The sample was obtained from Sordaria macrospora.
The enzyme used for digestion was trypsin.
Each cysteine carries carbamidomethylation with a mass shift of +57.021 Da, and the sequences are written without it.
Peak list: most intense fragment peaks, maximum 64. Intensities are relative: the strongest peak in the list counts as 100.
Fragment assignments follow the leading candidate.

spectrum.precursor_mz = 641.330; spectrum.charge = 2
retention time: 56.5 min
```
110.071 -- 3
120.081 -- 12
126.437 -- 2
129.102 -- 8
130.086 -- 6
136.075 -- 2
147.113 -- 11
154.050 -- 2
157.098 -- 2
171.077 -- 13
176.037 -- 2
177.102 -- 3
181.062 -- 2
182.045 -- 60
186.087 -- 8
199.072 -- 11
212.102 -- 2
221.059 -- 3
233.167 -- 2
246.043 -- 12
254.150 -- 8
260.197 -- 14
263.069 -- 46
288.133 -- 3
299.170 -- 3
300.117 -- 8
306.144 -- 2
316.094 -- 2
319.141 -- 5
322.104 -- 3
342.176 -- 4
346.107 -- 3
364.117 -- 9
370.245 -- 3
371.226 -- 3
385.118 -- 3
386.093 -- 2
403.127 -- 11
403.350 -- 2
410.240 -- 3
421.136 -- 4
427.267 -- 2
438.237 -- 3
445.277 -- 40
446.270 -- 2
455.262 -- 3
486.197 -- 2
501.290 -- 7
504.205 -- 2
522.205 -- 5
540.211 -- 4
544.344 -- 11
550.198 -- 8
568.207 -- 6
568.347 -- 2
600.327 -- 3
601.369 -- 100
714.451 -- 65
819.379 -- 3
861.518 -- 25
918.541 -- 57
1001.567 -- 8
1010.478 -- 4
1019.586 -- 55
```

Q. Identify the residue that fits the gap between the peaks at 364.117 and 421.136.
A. Gap 57.019: glycine (G), residue mass 57.021.

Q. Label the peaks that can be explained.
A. 147.113 (y1 +K), 260.197 (y2 +L), 445.277 (y4 +GQ), 544.344 (y5 +V), 601.369 (y6 +G), 714.451 (y7 +I), 861.518 (y8 +F), 918.541 (y9 +G), 1019.586 (y10 +T), 263.069 (b2 +DM[Oxidation]), 364.117 (b3 +T), 421.136 (b4 +G), 568.207 (b5 +F), 129.102 (y1-H2O), 130.086 (y1-NH3), 370.245 (y3-H2O), 371.226 (y3-NH3), 427.267 (y4-H2O), 501.290 (y10-H2O²⁺), 199.072 (b2-CH4SO), 300.117 (b3-CH4SO), 346.107 (b3-H2O), 403.127 (b4-H2O), 504.205 (b5-CH4SO), 550.198 (b5-H2O), 540.211 (a5), 157.098 (int GV), 186.087 (int GQ), 288.133 (int TGF-H2O), 299.170 (int GQL), 306.144 (int TGF), 342.176 (int GVGQ), 120.081 (F immonium)

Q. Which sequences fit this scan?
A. DM[Oxidation]TGFIGVGQLK
How sure: confident, 99%
Other contenders: -

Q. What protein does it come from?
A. Calmodulin (SMACR_04743, A0A8S9A6H6), residues 87 to 98.

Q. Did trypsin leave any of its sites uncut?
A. It has none.

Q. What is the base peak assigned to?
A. m/z 601.369 is labelled y6, which refers to the last 6 residues (GVGQLK), charge 1+.

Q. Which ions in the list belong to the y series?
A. y1, y2, y4, y5, y6, y7, y8, y9 and y10.